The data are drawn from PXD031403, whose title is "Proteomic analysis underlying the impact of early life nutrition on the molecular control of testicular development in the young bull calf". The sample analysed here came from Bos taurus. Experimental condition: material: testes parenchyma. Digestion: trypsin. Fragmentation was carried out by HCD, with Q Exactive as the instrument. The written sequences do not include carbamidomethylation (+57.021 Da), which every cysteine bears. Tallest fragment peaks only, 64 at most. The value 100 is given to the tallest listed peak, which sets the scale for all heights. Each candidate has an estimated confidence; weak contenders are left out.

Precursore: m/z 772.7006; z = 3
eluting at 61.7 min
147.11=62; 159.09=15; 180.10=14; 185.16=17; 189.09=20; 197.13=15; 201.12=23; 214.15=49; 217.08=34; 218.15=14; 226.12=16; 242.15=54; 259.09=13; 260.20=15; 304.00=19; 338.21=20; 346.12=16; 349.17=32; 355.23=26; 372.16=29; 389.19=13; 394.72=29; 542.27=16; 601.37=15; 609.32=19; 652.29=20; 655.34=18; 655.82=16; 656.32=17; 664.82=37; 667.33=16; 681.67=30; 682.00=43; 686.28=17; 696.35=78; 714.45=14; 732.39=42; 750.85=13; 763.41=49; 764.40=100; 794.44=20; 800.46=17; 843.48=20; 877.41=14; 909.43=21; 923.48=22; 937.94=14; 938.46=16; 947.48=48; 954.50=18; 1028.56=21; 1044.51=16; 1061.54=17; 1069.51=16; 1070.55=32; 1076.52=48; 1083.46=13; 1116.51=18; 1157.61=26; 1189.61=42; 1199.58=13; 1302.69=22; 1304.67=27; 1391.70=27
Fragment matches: 159.09: imm W, 542.27: y4+, 681.67: y19+++, 682.00: y19+++ 13C, 696.35: y12++, 909.43: y16++, 937.94: y17++, 954.50: y8+, 1391.70: y12+
Candidate: WSPAGPAEEPPQDGELLEHTR (confidence 90%)
Modifications: none | Theoretical neutral mass: 2315.0818 Da | Matched intensity: 16% | Protein: Calmodulin regulated spectrin associated protein family member 2 (CAMSAP2, G5E5A1) | Residues: 861-881 | Protein's organism: Bos taurus
Probably mixed in: QLLLESQSQLDAAK/2 at m/z 772.42, with 147.11: y1+, 218.15: y2+, 242.15: b2+, 355.23: b3+, 947.48: y9+, 1076.52: y10+, 1189.61: y11+, 1302.69: y12+